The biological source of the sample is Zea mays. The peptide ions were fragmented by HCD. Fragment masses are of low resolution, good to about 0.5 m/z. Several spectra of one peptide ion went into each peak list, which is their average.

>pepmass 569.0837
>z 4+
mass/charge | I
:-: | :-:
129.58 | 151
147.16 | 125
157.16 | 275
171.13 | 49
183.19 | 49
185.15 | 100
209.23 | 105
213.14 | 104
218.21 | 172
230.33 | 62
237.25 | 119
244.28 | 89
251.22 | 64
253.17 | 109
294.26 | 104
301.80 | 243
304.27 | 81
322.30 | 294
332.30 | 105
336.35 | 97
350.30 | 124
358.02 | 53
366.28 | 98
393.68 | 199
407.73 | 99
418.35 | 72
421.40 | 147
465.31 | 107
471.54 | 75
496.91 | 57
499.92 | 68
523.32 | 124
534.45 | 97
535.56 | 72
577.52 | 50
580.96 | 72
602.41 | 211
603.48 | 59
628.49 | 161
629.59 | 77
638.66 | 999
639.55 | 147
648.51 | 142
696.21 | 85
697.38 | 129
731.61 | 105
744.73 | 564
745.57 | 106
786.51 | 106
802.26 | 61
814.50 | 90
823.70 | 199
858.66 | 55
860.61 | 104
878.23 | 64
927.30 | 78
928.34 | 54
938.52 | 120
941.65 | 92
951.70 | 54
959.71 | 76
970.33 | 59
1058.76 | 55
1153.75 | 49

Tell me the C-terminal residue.
That is lysine (K).

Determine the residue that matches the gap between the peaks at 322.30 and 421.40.
A residue mass of 99.07, that of valine (V), matches the observed gap of 99.10.

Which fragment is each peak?
147.16 = y1, 218.21 = y2, 418.35 = y4, 628.49 = y6, 951.70 = y9, 638.66 = y12++, 696.21 = y13++, 744.73 = y14++, 802.26 = y15++, 927.30 = y17++, 697.38 = y19+++, 185.15 = b2, 322.30 = b3, 421.40 = b4, 534.45 = b5, 336.35 = b6++, 786.51 = b7, 499.92 = b9++, 366.28 = b10+++, 823.70 = b15++, 304.27 = b3-H2O, 814.50 = b15-H2O++, 157.16 = a2, 294.26 = a3, 393.68 = y11+++ or b7++

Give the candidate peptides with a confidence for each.
AIHVLHDPDPARPLLPLTVAK (prob. 99%)

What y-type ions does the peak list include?
y1, y2, y4, y6, y9, y12, y13, y14, y15, y17 and y19.

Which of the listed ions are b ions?
b2, b3, b4, b5, b6, b7, b9, b10 and b15.

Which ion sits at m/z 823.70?
That's b15++ at m/z 823.70, in other words the first 15 residues (AIHVLHDPDPARPLL), charge 2+.

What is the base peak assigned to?
m/z 638.66 is y12++: the last 12 residues (PARPLLPLTVAK), charge 2+.